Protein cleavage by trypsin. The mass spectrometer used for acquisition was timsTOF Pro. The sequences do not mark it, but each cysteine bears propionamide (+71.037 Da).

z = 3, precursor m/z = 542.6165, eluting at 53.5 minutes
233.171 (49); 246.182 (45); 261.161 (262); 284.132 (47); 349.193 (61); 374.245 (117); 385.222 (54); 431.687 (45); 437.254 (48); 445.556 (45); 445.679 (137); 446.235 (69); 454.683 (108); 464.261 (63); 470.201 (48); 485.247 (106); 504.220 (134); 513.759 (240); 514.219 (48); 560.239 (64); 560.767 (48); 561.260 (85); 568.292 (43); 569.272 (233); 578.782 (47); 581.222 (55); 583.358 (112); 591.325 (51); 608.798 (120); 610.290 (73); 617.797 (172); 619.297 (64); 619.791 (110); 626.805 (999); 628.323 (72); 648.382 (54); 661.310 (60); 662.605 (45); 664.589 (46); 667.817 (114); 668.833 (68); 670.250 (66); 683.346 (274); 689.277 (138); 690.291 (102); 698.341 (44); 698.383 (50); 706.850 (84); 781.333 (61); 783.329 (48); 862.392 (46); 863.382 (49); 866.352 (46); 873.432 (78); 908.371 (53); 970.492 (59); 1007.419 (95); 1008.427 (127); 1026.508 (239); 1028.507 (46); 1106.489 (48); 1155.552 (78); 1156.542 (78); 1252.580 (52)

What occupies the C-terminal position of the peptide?
It is lysine (K).

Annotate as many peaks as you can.
y2 +VK	246.182
y5 +HTV	583.358
y6 +D	698.383
y8++ +PC	485.247
y9 +G	1026.508
y9++	513.759
y10 +E	1155.552
y11++ +P	626.805
y12++ +L	683.346
b2 +LF	261.161
b3 +L	374.245
y10-H2O++	569.272
y11-H2O++	617.797
internal HTVV	437.254
internal PEGPCD	670.250

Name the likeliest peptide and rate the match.
- LFLPEGPCDHTVVK: almost certain

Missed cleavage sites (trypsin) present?
It has none.

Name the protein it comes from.
Superkiller complex protein 2 (SKIC2, Q15477), residues 906 to 919.